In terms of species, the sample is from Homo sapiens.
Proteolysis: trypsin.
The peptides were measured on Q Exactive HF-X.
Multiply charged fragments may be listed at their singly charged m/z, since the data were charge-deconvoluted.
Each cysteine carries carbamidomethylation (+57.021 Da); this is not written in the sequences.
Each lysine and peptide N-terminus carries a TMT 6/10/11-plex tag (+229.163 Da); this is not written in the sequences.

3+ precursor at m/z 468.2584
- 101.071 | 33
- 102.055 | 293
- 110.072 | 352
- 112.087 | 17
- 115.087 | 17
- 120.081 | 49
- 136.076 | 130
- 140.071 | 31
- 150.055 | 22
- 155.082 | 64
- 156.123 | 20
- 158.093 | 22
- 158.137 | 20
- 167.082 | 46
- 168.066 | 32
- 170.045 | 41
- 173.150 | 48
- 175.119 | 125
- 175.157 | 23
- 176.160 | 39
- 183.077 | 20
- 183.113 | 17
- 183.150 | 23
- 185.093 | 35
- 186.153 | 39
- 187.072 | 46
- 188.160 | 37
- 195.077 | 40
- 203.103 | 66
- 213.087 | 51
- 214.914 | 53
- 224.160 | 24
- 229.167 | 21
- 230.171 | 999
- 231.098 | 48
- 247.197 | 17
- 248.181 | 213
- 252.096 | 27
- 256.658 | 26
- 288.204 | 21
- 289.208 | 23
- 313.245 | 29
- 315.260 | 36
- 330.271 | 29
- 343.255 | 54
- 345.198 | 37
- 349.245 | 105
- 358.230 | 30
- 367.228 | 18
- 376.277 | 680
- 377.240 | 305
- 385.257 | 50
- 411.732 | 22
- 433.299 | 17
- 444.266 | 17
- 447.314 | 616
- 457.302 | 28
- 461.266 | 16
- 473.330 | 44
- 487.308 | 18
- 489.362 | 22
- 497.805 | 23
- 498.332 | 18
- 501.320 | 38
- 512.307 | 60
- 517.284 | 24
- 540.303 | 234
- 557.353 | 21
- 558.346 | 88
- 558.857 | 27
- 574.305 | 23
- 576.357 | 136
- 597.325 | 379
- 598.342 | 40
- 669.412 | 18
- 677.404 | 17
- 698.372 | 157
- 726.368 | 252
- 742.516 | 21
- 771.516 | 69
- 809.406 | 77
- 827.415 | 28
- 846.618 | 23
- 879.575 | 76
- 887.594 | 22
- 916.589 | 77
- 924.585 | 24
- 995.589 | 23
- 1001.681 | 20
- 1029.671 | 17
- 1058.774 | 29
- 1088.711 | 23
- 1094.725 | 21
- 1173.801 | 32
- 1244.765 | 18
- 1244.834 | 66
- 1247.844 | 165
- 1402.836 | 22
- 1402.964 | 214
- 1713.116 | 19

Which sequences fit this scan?
FYGETEAK
Match probability: 0.99

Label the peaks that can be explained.
102.06 is imm E | 120.08 is imm F | 136.08 is imm Y | 224.16 is y2++ | 230.17 is cleaved tag | 349.25 is a1 | 376.28 is y1 | 377.24 is b1 | 447.31 is y2 | 512.31 is a2 | 540.30 is b2 | 558.35 is y3-H2O | 576.36 is y3 | 597.33 is b3 | 677.40 is y4 | 698.37 is a4 | 726.37 is b4 | 809.41 is b5-H2O | 827.42 is b5

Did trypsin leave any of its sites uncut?
No, none.